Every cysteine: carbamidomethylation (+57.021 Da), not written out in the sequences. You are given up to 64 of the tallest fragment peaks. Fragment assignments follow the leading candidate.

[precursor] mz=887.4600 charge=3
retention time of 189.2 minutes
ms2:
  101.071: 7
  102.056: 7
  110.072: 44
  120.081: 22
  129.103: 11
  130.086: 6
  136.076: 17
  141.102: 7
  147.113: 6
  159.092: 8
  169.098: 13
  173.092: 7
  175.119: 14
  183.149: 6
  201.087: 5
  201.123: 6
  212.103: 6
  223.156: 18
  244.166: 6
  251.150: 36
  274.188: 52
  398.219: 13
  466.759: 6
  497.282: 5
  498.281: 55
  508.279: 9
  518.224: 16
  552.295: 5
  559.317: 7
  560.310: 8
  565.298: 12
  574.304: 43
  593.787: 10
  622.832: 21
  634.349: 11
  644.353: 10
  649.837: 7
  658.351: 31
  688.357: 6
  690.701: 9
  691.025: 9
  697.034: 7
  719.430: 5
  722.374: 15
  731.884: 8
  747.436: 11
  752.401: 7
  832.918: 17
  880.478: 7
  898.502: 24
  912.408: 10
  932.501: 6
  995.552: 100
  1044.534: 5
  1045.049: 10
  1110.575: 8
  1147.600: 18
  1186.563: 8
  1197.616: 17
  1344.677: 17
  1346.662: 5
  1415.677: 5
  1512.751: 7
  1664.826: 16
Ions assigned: y1 at 175.119, y2 at 274.188, y5 at 559.317, y6 at 688.357, y8 at 898.502, y9 at 995.552, y9 2+ at 498.281, y10 at 1110.575, y11 at 1197.616, y12 at 1344.677, y14 at 1512.751, b2 at 251.150, b3 at 398.219, b4 at 497.282, b5 at 634.349, b6 at 747.436, b8 at 932.501, b8 2+ at 466.759, b10 at 1147.600, b10 2+ at 574.304, b11 2+ at 622.832, b12 2+ at 658.351, b13 2+ at 731.884, b15 at 1664.826, b15 2+ at 832.918, y8-H2O at 880.478, b9-H2O 2+ at 508.279, b10-H2O 2+ at 565.298, b12-NH3 2+ at 649.837, a2 at 223.156, internal PA-CO at 141.102, internal PA at 169.098, internal EA-CO at 173.092, internal EA at 201.087, internal NP at 212.103, internal PAFSD at 518.224, immonium Q at 101.071, immonium E at 102.056, immonium H at 110.072, immonium F at 120.081
ID: HLFVHIGQTNPAFSDPPLEAVDVR selected as M+1 [0.90]
Calculated mass: 2658.3554 Da
Intensity explained: 79%
Backbone bonds with an ion: 17 of 23
Protein: Transcriptional enhancer factor TEF-5 (TEAD3, Q99594)
Organism: Homo sapiens
Precursor neutral mass: 2659.358 Da (M+1 peak)
Order not fixed by the main ion series: H1-L2, G7-Q8, T9-N10, P17-L18, A20-D22

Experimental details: The sample derives from Homo sapiens. Conditions of this sample: material: cells; extract: HLA class I bound peptides (immunoprecipitation); fraction: SCX fraction 3. Fragmentation was carried out by HCD.